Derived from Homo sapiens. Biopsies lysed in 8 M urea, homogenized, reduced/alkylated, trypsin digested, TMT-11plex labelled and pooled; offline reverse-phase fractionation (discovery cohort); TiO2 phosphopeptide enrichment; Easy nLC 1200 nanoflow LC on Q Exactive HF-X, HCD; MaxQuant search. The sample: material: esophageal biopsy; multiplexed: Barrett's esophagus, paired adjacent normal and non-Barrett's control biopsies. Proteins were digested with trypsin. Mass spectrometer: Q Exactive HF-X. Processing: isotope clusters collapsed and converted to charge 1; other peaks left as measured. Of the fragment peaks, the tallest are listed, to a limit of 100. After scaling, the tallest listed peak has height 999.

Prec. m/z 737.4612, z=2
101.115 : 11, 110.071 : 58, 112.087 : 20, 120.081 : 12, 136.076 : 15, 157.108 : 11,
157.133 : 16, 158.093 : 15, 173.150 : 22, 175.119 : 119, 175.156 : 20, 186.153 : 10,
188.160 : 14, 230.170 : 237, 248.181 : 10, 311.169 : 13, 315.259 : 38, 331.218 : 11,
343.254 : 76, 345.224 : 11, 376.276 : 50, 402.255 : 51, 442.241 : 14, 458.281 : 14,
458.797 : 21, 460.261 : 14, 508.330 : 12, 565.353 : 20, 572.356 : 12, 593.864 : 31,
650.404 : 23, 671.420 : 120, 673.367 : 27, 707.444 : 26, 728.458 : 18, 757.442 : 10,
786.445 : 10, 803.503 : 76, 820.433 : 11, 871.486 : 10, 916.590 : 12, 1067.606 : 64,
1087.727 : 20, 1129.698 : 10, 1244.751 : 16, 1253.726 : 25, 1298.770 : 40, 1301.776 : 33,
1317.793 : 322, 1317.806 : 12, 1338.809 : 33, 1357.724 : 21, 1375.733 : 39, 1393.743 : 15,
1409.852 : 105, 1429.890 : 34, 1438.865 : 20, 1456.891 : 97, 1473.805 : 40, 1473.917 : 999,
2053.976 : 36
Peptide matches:
1) [TMT6plex]-TK[TMT6plex]DIVNGLR | 99%
Monoisotopic mass: 1472.9081 Da | Backbone bonds with an ion: 8 of 8 | Protein match: F-actin-capping protein subunit beta (CAPZB, P47756) | Species: Homo sapiens | Observed mass: 1472.908 Da
Assignments: y1 (175.119) | y3 (345.224) | y6 (671.420) | y7 (786.445) | y8++ (572.356) | b1 (331.218) | b3 (803.503) | b4 (916.590) | b4++ (458.797) | b5++ (508.330) | b6 (1129.698) | b6++ (565.353) | b7++ (593.864) | b8++ (650.404) | y1-H2O (157.108) | y1-NH3 (158.093) | y4-NH3 (442.241) | precursor-H2O++ (728.458) | precursor (1473.917) | imm. R-NH3 (112.087) | whole tag (230.170)